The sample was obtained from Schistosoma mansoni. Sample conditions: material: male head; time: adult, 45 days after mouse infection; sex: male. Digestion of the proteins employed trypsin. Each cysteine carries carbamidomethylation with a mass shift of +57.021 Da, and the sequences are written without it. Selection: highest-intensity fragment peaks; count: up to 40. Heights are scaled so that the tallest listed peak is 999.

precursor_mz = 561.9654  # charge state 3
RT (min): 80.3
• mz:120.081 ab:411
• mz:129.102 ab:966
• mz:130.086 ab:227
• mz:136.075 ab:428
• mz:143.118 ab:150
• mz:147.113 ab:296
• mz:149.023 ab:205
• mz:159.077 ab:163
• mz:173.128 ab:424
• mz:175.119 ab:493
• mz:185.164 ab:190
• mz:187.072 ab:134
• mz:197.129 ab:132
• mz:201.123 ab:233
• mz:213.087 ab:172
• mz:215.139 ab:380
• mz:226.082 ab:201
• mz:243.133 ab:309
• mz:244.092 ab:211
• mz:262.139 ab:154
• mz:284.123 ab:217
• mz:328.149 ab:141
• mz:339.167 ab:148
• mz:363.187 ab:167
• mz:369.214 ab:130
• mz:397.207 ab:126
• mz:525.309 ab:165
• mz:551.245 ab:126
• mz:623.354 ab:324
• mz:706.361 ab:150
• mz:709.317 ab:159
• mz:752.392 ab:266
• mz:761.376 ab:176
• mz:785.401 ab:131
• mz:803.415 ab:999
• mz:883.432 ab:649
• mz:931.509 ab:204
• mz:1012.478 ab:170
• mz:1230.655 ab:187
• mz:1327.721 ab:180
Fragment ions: {"147.113": "y(1)", "262.139": "y(2)", "363.187": "y(3)", "706.361": "y(6)", "803.415": "y(7)", "931.509": "y(8)", "1230.655": "y(11)", "244.092": "b(2)", "129.102": "y(1)-H2O", "130.086": "y(1)-NH3", "785.401": "y(7)-H2O", "226.082": "b(2)-H2O", "339.167": "b(3)-H2O", "551.245": "b(5)-H2O", "284.123": "internal PN(+0.98)A", "328.149": "internal PTE", "397.207": "internal LPN(+0.98)A"}
Assignment: QDLPN(+0.98)ALKPTELTDK
Conf.: 95%
PTMs: deamidation on N5; Monoisotopic mass: 1682.8727 Da; Precursor mass error: +1.0 ppm; Matched intensity: 43%; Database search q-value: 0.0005; Species: Schistosoma mansoni